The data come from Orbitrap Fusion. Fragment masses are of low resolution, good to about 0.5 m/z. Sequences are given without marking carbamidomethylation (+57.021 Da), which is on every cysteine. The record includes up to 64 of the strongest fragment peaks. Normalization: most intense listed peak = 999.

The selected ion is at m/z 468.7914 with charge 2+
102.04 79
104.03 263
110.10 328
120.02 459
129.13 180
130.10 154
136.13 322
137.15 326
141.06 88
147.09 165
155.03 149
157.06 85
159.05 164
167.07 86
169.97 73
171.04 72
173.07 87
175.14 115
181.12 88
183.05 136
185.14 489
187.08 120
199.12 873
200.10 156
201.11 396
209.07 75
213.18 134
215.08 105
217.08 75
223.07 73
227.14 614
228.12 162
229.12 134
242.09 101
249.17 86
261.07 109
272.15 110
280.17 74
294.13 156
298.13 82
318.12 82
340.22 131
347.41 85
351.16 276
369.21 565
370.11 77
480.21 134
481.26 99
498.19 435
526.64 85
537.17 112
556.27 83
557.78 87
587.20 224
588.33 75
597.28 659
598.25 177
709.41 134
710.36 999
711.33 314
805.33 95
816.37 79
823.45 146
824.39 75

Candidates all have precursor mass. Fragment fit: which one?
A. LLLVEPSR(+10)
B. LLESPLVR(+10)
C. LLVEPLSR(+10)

A, that is, LLLVEPSR(+10).

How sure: firm
Assigned peaks: [(167.07, "y(1)-18"), (185.14, "y(1)"), (199.12, "a(2)"), (209.07, "b(2)-18"), (227.14, "b(2)"), (272.15, "y(2)"), (340.22, "b(3)"), (351.16, "y(3)-18"), (369.21, "y(3)"), (370.11, "y(3) isotope"), (480.21, "y(4)-18"), (498.19, "y(4)"), (597.28, "y(5)"), (598.25, "y(5) isotope"), (710.36, "y(6)"), (711.33, "y(6) isotope"), (823.45, "y(7)"), (824.39, "y(7) isotope")]